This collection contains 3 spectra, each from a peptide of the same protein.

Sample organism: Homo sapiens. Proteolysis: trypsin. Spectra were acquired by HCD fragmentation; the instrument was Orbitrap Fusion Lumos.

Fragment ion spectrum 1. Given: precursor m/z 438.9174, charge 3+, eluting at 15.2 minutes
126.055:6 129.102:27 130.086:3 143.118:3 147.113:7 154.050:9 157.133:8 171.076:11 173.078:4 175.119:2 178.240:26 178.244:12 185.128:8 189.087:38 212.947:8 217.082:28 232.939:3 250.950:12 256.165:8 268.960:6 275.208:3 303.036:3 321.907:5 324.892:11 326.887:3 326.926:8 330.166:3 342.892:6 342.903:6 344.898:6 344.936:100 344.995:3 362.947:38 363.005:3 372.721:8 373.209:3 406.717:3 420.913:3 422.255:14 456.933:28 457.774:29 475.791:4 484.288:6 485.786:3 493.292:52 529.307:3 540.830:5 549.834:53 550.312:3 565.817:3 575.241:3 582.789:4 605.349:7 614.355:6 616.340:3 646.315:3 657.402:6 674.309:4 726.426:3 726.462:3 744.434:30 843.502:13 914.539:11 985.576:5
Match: SEIAAVSKRPEK
ID confidence: 0.99
Annotation: {"147.113": "y1", "373.209": "y3", "529.307": "y4", "657.402": "y5", "744.434": "y6", "372.721": "y6++", "843.502": "y7", "422.255": "y7++", "914.539": "y8", "457.774": "y8++", "985.576": "y9", "493.292": "y9++", "549.834": "y10++", "614.355": "y11++", "217.082": "b2", "330.166": "b3", "129.102": "y1-H2O", "130.086": "y1-NH3", "726.426": "y6-H2O", "484.288": "y9-H2O++", "540.830": "y10-H2O++", "605.349": "y11-H2O++", "189.087": "a2", "157.133": "internal IA-CO", "185.128": "internal IA", "256.165": "internal IAA"}

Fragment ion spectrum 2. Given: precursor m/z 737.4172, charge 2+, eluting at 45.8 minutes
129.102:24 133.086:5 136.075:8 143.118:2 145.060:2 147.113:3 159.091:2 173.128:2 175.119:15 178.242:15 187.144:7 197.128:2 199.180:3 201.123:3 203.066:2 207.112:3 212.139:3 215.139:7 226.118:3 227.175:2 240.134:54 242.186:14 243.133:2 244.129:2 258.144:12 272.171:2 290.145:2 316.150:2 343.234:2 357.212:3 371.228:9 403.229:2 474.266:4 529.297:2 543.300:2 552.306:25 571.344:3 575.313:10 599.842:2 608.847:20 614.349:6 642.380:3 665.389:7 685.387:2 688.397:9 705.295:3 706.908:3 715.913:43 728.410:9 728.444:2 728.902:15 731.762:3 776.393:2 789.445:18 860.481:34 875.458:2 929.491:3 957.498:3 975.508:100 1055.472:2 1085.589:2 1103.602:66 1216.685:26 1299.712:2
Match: (+43.01)-TILKDATLTALDR
ID confidence: 0.90
Annotation: {"175.119": "y1", "290.145": "y2", "403.229": "y3", "474.266": "y4", "575.313": "y5", "688.397": "y6", "789.445": "y7", "860.481": "y8", "975.508": "y9", "1103.602": "y10", "552.306": "y10++", "1216.685": "y11", "608.847": "y11++", "665.389": "y12++", "145.060": "b1", "258.144": "b2", "371.228": "b3", "614.349": "b5", "685.387": "b6", "1299.712": "b12", "957.498": "y9-H2O", "1085.589": "y10-H2O", "543.300": "y10-H2O++", "599.842": "y11-H2O++", "240.134": "b2-H2O", "343.234": "a3", "728.410": "parent-H2O++", "728.902": "parent-NH3++", "187.144": "internal TL-CO", "197.128": "internal TL-H2O", "199.180": "internal IL-CO", "215.139": "internal TL", "227.175": "internal IL", "242.186": "internal LK", "244.129": "internal KD", "357.212": "internal LKD"}

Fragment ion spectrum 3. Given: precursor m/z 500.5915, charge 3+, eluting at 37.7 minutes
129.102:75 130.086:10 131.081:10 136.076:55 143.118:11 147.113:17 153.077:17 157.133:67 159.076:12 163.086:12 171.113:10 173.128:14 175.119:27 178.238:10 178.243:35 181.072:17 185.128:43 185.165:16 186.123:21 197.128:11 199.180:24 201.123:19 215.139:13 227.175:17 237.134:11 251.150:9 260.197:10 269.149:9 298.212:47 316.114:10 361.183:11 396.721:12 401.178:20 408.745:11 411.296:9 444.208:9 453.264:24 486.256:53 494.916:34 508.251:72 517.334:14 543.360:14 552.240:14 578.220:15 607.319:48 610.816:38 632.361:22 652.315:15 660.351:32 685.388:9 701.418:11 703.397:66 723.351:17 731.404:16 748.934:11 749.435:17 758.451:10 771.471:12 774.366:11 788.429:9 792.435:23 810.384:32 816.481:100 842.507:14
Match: (+43.01)-HVAEDLGKVFGER
ID confidence: 0.90
Annotation: {"175.119": "y1", "361.183": "y3", "508.251": "y4", "607.319": "y5", "792.435": "y7", "396.721": "y7++", "453.264": "y8++", "610.816": "y11++", "660.351": "y12++", "181.072": "b1", "153.077": "a1", "494.916": "parent-NH3+++", "316.114": "internal AED"}

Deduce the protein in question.
Trifunctional enzyme subunit alpha, mitochondrial (HADHA, P40939).

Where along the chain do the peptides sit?
TILKDATLTALDR (387-399), SEIAAVSKRPEK (482-493), HVAEDLGKVFGER (598-610).

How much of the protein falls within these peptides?
38 of its 763 residues (5%).